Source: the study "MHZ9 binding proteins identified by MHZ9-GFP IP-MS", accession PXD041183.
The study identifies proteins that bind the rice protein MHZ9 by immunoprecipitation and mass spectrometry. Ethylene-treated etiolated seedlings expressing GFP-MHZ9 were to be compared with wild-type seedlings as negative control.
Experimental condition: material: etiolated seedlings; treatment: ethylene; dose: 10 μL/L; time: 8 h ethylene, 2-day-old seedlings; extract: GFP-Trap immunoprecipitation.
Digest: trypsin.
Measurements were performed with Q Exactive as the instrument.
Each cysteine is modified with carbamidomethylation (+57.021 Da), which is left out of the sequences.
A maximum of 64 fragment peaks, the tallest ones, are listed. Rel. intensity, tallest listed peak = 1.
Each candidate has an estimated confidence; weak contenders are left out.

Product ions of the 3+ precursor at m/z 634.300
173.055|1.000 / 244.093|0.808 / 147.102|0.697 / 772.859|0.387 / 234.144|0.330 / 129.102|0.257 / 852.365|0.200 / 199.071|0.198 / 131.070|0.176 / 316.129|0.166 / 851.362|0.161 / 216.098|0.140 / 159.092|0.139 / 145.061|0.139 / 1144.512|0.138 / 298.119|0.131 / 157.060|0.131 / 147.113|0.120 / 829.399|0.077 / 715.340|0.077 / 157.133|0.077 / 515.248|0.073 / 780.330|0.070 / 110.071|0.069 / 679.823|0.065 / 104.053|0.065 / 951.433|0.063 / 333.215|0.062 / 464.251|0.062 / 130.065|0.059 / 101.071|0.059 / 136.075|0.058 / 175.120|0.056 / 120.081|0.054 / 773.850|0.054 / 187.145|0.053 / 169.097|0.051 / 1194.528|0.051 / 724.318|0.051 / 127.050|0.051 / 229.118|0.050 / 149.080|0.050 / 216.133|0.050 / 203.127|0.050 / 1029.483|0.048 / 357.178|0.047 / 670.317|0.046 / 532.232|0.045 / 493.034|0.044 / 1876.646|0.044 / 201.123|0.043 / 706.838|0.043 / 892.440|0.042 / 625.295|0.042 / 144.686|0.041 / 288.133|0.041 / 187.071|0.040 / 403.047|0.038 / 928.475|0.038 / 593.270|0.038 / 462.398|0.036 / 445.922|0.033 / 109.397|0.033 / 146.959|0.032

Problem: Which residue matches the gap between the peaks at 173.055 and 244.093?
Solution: The match is alanine (A): gap 71.038, residue mass 71.037.

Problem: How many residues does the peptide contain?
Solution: 18 residues long.

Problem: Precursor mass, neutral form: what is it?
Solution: (m/z − 1.00728) × 3 = 1899.878 Da.

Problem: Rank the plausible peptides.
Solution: {"DGAIDATIDHANGWMVSK": "almost certain, 99%"}

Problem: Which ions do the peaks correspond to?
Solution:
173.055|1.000 [b2] / 244.093|0.808 [b3] / 147.102|0.697 [unassigned] / 772.859|0.387 [y14++] / 234.144|0.330 [y2] / 129.102|0.257 [y1-H2O] / 852.365|0.200 [unassigned] / 199.071|0.198 [unassigned] / 131.070|0.176 [unassigned] / 316.129|0.166 [unassigned] / 851.362|0.161 [unassigned] / 216.098|0.140 [a3] / 159.092|0.139 [immonium W] / 145.061|0.139 [a2] / 1144.512|0.138 [y10] / 298.119|0.131 [unassigned] / 157.060|0.131 [unassigned] / 147.113|0.120 [y1] / 829.399|0.077 [y15++] / 715.340|0.077 [y13++] / 157.133|0.077 [unassigned] / 515.248|0.073 [y9++] / 780.330|0.070 [unassigned] / 110.071|0.069 [immonium H] / 679.823|0.065 [y12++] / 104.053|0.065 [immonium M] / 951.433|0.063 [unassigned] / 333.215|0.062 [y3] / 464.251|0.062 [y4] / 130.065|0.059 [unassigned] / 101.071|0.059 [unassigned] / 136.075|0.058 [unassigned] / 175.120|0.056 [unassigned] / 120.081|0.054 [unassigned] / 773.850|0.054 [unassigned] / 187.145|0.053 [unassigned] / 169.097|0.051 [unassigned] / 1194.528|0.051 [b12] / 724.318|0.051 [unassigned] / 127.050|0.051 [unassigned] / 229.118|0.050 [int(ID)] / 149.080|0.050 [unassigned] / 216.133|0.050 [y2-H2O] / 203.127|0.050 [unassigned] / 1029.483|0.048 [y9] / 357.178|0.047 [b4] / 670.317|0.046 [unassigned] / 532.232|0.045 [unassigned] / 493.034|0.044 [unassigned] / 1876.646|0.044 [unassigned] / 201.123|0.043 [int(ID-CO)] / 706.838|0.043 [y13-NH3++] / 892.440|0.042 [y8] / 625.295|0.042 [unassigned] / 144.686|0.041 [unassigned] / 288.133|0.041 [unassigned] / 187.071|0.040 [int(DA)] / 403.047|0.038 [unassigned] / 928.475|0.038 [unassigned] / 593.270|0.038 [unassigned] / 462.398|0.036 [unassigned] / 445.922|0.033 [unassigned] / 109.397|0.033 [unassigned] / 146.959|0.032 [unassigned]